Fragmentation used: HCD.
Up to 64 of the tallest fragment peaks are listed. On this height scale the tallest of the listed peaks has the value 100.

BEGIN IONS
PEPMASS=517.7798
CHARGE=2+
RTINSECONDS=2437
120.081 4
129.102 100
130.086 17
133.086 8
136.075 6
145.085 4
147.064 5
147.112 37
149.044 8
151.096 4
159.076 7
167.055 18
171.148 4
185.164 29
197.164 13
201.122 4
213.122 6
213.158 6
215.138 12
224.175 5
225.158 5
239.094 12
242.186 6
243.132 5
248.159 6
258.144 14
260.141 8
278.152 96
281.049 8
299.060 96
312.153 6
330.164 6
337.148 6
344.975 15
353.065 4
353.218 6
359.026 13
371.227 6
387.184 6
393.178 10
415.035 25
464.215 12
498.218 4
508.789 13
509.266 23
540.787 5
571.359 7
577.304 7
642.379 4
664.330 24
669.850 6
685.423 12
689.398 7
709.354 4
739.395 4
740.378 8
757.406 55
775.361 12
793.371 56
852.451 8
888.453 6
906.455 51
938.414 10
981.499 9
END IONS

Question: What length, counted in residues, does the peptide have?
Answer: Length: 9 residues.

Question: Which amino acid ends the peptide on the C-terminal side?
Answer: Residue: lysine (K).

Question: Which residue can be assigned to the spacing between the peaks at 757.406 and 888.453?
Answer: Gap: 131.047 | Match: methionine (M) | Residue mass: 131.040

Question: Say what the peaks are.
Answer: 129.102 (y1-H2O); 130.086 (y1-NH3); 147.112 (y1); 201.122 (int. SI); 215.138 (int. LE-CO); 224.175 (b2-H2O); 225.158 (b2-NH3); 242.186 (b2); 243.132 (int. LE); 260.141 (y2-H2O); 278.152 (y2); 312.153 (int. LES-H2O); 330.164 (int. LES); 353.218 (b3-H2O); 371.227 (b3); 387.184 (int. SIAD); 393.178 (y3); 464.215 (y4); 509.266 (prec-NH3++); 577.304 (y5); 642.379 (b6); 664.330 (y6); 739.395 (b7-H2O); 740.378 (b7-NH3); 757.406 (b7); 775.361 (y7-H2O); 793.371 (y7); 888.453 (b8); 906.455 (y8)

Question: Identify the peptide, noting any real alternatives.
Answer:
* KLESIADMK (99%)

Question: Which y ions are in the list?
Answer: y1, y2, y3, y4, y5, y6, y7 and y8.

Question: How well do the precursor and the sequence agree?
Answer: From the calculated m/z, 517.7812, an error of -2.6 ppm follows.